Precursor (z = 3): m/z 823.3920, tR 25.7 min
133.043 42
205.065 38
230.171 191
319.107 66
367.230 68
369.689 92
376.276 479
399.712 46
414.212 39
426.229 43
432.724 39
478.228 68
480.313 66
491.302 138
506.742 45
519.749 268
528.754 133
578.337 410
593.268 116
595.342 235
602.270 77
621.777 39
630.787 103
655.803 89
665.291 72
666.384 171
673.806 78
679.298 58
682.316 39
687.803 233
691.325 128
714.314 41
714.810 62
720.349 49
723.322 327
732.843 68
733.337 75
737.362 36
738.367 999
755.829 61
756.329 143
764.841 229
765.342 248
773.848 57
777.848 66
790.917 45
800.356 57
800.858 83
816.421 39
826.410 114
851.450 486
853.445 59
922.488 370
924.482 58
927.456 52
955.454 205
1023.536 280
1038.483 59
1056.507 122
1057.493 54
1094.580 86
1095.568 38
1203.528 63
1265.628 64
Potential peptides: {"[+229.1629]-HLDAC[+57.0215]ETM[+15.9949]GNATAIC[+57.0215]SDK[+229.1629]": "firm, 99%"}
Modifications: a TMT 6/10/11-plex tag on the N-terminus, carbamidomethylation on C5, oxidation on M8, carbamidomethylation on C15 and a TMT 6/10/11-plex tag on K18
Molecular formula: C94[13C]8H168N26[15N]2O36S3
Precursor mass error: -0.2 ppm
Cleavages seen: 17 of 17
Precursor neutral mass: 2467.154 Da
Order not fixed by the main ion series: none
Explained peaks: immonium C(cam) 133.043 | M[+15.9949]G internal 205.065 | tag ion 230.171 | M[+15.9949]GN internal 319.107 | b1 367.230 | y4 2+ 369.689 | y1 376.276 | y5 2+ 426.229 | b6 2+ 478.228 | b2 480.313 | y2 491.302 | b7-H2O 2+ 519.749 | b7 2+ 528.754 | y3 578.337 | b8-H2O 2+ 593.268 | b3 595.342 | b8 2+ 602.270 | b9-H2O 2+ 621.777 | b9 2+ 630.787 | b4 666.384 | b10 2+ 687.803 | b11-H2O 2+ 714.314 | b11-NH3 2+ 714.810 | y4-H2O 720.349 | b11 2+ 723.322 | y4 738.367 | b12-H2O 2+ 764.841 | b12-H2O 2+ isotope 765.342 | b12 2+ 773.848 | b13-H2O 2+ 800.356 | b13-NH3 2+ 800.858 | b5 826.410 | y5 851.450 | y6 922.488 | a6 927.456 | b6 955.454 | y7 1023.536 | b7-H2O 1038.483 | b7 1056.507 | y8 1094.580 | b8 1203.528 | y10 1265.628

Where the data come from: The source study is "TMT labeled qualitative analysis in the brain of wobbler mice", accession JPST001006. This sample is of Mus musculus origin. Recorded for this sample: material: brain; tmt mix: wobbler and wild type; fraction: 5. enzyme=trypsin. Instrument = Q Exactive.